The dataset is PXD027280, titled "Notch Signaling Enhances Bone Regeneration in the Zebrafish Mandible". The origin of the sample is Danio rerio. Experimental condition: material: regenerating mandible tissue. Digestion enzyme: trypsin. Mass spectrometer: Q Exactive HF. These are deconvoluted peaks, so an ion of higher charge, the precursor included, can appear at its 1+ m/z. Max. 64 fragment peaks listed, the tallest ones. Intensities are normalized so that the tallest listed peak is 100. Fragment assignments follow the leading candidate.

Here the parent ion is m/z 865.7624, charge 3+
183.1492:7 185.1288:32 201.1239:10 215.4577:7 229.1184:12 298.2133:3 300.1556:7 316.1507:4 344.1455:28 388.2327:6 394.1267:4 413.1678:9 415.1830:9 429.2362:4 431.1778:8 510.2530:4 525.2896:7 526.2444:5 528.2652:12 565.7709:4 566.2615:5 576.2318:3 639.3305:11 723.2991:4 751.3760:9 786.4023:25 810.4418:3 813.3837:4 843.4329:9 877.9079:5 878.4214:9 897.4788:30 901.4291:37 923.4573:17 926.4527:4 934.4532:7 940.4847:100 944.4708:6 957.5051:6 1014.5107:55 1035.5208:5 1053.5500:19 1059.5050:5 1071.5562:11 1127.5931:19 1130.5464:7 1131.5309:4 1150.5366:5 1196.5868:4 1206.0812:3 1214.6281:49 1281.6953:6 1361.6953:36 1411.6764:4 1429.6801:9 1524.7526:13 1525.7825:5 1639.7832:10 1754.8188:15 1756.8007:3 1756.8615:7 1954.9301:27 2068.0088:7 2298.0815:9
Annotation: b2 = 185.1288 | int LS = 201.1239 | int LD = 229.1184 | b3 = 298.2133 | int DLS = 316.1507 | int LDD = 344.1455 | y3 = 388.2327 | int DDY = 394.1267 | int DLSI = 429.2362 | int DDLS = 431.1778 | b5-H2O = 510.2530 | y4 = 525.2896 | b5 = 528.2652 | y5 = 639.3305 | y6 = 786.4023 | y14²⁺ = 877.9079 | y7 = 901.4291 | y15²⁺ = 934.4532 | y8 = 1014.5107 | y9 = 1127.5931 | y20²⁺ = 1206.0812 | y10 = 1214.6281 | y11 = 1361.6953 | y12 = 1524.7526 | y13 = 1639.7832 | y14 = 1754.8188 | y16 = 1954.9301 | y17 = 2068.0088 | y19 = 2298.0815
Sequence: AILDDLSIDDYFSIIDFNHNVR, probability 99%
Formula: C117H175N29O38; Error: +0.0 ppm; Matched intensity: 57%; Backbone bonds with an ion: 17 of 21; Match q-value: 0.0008; Protein: Inter-alpha-trypsin inhibitor heavy chain 2 (itih2, Q5RH29); Location: 330-351; Species: Danio rerio; Observed mass: 2594.265 Da